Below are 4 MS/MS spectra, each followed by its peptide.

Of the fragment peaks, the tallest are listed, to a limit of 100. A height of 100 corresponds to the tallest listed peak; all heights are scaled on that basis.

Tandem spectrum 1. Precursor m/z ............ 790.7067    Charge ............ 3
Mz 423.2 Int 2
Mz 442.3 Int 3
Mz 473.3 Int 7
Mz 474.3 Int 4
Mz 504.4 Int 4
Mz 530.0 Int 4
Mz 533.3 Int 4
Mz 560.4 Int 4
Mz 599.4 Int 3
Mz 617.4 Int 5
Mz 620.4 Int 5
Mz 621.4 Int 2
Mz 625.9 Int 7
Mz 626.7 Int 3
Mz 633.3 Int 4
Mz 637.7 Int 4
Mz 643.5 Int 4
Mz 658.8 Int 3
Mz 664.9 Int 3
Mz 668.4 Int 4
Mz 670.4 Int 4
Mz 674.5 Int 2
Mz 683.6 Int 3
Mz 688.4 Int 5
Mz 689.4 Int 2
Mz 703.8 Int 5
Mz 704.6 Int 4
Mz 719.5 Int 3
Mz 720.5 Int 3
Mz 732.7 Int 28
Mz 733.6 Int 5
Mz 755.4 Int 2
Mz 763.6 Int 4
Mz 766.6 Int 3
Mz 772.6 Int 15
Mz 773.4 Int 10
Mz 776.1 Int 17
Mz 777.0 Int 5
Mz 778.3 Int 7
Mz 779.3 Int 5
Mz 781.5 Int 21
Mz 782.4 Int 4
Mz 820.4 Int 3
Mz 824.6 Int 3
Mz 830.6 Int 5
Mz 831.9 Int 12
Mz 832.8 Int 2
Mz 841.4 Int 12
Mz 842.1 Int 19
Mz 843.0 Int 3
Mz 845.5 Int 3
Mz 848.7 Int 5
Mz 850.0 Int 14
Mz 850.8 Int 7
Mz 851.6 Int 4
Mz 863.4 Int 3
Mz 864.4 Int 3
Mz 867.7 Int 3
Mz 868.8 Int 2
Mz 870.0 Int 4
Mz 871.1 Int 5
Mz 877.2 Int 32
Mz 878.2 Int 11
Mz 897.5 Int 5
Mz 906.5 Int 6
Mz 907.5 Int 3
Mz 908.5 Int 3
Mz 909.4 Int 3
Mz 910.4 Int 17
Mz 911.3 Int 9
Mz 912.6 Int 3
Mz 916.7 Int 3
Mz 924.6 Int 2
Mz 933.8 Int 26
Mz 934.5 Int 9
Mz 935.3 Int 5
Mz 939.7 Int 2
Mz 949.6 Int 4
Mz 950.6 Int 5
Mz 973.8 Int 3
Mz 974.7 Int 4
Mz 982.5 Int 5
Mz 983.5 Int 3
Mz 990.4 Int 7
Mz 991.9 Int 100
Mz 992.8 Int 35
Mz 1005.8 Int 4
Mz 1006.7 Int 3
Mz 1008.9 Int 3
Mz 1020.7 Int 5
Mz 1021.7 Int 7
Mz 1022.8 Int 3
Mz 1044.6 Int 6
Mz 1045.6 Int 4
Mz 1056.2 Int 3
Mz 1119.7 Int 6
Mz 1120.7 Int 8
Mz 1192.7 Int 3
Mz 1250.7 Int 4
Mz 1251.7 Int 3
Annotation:
- 1250.7: y10
- 732.7: y12(2+) +GR
- 776.1: y13(2+) +S
- 841.4: y14(2+) +M
- 877.2: y15(2+) +A
- 933.8: y16(2+) +L
- 688.4: b7
- 906.5: b9 +MS
- 1119.7: b11 +GR
- 689.4: b7 iso1
- 907.5: b9 iso1
- 1251.7: y10 iso1
Proposed sequence: SGDMLLAMSGRPVTC[+57.0215]FQDVER isolated at M+1 (prob. 98%)
Taxon: Chlamydomonas reinhardtii
Neutral mass: 2369.098 Da (M+1 peak)

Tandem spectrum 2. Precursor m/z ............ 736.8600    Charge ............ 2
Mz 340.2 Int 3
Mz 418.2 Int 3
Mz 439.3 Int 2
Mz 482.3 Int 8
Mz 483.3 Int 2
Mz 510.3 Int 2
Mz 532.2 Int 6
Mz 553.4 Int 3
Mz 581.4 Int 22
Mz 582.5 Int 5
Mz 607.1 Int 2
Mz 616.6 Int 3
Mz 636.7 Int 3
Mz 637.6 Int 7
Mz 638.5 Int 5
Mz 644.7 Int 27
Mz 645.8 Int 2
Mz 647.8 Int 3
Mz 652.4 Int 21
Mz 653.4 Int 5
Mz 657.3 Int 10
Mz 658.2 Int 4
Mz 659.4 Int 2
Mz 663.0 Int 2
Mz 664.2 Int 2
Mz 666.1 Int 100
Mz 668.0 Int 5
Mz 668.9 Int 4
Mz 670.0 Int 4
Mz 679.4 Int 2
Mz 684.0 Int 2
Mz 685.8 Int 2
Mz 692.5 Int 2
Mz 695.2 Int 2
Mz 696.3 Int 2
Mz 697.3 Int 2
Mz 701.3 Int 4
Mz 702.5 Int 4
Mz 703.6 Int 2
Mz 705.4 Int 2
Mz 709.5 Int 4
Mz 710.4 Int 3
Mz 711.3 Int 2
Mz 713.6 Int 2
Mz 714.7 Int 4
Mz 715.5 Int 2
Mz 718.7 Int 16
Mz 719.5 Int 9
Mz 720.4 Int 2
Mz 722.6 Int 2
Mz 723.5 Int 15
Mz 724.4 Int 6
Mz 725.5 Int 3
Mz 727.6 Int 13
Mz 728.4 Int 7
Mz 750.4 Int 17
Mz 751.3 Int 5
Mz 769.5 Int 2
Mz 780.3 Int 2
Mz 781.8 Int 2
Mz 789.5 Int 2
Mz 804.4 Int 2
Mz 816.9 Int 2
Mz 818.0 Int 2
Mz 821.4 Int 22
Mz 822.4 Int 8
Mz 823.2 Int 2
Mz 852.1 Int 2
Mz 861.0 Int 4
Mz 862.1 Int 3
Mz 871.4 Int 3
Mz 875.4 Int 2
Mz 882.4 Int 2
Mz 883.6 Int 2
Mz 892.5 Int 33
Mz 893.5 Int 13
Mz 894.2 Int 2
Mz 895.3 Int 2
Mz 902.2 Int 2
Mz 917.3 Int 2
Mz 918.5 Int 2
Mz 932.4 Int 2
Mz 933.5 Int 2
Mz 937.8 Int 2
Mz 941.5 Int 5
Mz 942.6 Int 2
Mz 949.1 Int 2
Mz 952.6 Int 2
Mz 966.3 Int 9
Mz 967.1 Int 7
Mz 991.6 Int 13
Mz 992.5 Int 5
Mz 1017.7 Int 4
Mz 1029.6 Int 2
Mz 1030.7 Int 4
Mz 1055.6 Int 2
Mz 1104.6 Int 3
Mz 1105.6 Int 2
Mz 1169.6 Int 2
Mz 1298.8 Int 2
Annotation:
- 418.2: y3 +NER
- 532.2: y4 +N
- 750.4: y5 +W[+31.9898]
- 821.4: y6 +A
- 892.5: y7 +A
- 991.6: y8 +V
- 1104.6: y9 +L
- 666.1: y11(2+) +PE
- 482.3: b5
- 581.4: b6 +V
- 652.4: b7 +A
- 723.5: b8 +A
- 941.5: b9 +W[+31.9898]
- 1055.6: b10 +N
- 1298.8: b12 +NE
- 483.3: b5 iso1
- 582.5: b6 iso1
- 653.4: b7 iso1
- 724.4: b8 iso1
- 751.3: y5 iso1
- 822.4: y6 iso1
- 893.5: y7 iso1
- 942.6: b9 iso1
- 992.5: y8 iso1
- 1105.6: y9 iso1
Proposed sequence: AAPELVAAW[+31.9898]NNER (prob. 90%)
Taxon: Chlamydomonas reinhardtii
Neutral mass: 1471.705 Da

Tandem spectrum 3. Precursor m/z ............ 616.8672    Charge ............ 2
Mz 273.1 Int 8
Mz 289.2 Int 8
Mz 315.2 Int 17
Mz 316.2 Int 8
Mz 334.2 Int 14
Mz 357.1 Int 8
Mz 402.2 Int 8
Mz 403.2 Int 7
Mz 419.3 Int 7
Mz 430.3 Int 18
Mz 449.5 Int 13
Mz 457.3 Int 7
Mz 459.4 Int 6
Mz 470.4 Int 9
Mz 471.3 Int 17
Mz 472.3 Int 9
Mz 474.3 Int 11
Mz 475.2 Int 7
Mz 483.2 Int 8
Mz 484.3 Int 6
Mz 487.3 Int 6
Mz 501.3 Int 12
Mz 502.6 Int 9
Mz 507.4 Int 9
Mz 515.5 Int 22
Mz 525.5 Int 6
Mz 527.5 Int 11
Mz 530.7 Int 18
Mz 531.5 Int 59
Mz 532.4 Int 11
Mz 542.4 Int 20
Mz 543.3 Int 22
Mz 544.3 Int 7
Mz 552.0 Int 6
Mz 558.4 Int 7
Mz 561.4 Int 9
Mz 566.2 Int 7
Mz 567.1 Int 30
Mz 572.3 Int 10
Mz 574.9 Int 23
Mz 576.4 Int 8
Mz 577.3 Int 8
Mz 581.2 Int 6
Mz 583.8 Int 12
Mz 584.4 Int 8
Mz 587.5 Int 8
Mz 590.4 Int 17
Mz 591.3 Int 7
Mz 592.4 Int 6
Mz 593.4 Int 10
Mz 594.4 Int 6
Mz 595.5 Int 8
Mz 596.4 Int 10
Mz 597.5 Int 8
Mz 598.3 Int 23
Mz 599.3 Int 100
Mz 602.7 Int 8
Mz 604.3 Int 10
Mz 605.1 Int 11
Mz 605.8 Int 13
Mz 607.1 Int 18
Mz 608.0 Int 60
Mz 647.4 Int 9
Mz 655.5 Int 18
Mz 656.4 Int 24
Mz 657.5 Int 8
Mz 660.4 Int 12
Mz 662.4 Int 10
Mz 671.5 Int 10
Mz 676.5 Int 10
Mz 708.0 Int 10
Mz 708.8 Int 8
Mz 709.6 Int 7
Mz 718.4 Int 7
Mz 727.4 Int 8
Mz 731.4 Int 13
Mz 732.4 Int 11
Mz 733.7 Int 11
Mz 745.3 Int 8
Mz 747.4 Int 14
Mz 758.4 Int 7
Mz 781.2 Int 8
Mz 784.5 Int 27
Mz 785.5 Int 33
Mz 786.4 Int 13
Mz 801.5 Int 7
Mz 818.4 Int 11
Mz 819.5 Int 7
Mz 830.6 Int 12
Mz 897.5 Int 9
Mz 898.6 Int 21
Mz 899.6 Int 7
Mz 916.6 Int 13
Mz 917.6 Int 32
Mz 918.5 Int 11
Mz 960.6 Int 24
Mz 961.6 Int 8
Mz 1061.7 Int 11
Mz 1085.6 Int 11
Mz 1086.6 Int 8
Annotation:
- 315.2: y3 +PAK
- 471.3: y4 +R
- 542.4: y5 +A
- 655.5: y6 +L
- 784.5: y7 +E
- 897.5: y8 +L
- 449.5: y8(2+)
- 334.2: b3 +VAY
- 576.4: b5 +LE
- 916.6: b8 +LAR
- 558.4: b5-18
- 671.5: b6-18
- 898.6: b8-18
- 419.3: a4
- 607.1: parent-18(2+)
Proposed sequence: VAYLELARPAK isolated at M+2 (prob. 90%)
Taxon: Chlamydomonas reinhardtii
Neutral mass: 1231.720 Da (M+2 peak)

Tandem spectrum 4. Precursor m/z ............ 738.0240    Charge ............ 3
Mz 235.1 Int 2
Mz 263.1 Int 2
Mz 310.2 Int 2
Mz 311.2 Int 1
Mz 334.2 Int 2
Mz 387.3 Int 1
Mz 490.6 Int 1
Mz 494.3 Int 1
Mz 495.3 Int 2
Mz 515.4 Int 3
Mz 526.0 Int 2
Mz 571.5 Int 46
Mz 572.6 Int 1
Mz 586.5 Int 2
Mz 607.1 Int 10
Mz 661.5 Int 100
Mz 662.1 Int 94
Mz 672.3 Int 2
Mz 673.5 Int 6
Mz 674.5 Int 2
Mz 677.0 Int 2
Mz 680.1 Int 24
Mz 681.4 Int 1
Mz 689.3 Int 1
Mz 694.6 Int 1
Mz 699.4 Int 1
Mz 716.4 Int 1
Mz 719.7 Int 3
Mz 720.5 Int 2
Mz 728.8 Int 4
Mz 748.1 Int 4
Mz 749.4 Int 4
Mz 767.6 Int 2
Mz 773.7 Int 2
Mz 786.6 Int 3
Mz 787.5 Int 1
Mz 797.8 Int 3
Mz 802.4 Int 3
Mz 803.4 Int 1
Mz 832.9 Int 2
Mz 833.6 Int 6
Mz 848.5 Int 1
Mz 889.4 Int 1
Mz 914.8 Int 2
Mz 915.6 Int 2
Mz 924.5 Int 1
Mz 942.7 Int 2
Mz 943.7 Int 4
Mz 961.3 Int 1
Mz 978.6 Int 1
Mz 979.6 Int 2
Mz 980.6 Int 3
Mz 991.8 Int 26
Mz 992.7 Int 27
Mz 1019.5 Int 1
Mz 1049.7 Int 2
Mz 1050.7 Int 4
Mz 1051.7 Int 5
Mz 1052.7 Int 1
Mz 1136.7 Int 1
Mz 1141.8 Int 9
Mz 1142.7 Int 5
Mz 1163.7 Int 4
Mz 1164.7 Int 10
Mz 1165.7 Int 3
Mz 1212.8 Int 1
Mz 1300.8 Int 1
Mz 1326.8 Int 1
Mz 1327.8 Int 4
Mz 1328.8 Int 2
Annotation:
- 719.7: y13(2+)
- 748.1: y14(2+) +G
- 797.8: y15(2+) +V
- 991.8: y19(2+)
- 661.5: y19(3+)
- 802.4: a9
Proposed sequence: DLPGYAVGGLAGGESKDDFWR isolated at M+2 (prob. 90%)
Taxon: Chlamydomonas reinhardtii
Neutral mass: 2211.050 Da (M+2 peak)

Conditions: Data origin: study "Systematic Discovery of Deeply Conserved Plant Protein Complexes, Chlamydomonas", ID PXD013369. The biological source of the sample is Chlamydomonas reinhardtii. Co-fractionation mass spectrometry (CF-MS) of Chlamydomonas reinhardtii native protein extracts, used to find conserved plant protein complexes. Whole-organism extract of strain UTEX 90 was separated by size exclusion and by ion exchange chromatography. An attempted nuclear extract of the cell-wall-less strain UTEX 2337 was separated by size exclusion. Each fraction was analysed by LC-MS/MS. The protease here was trypsin. MS2 resolution: low (0.5 m/z tolerance).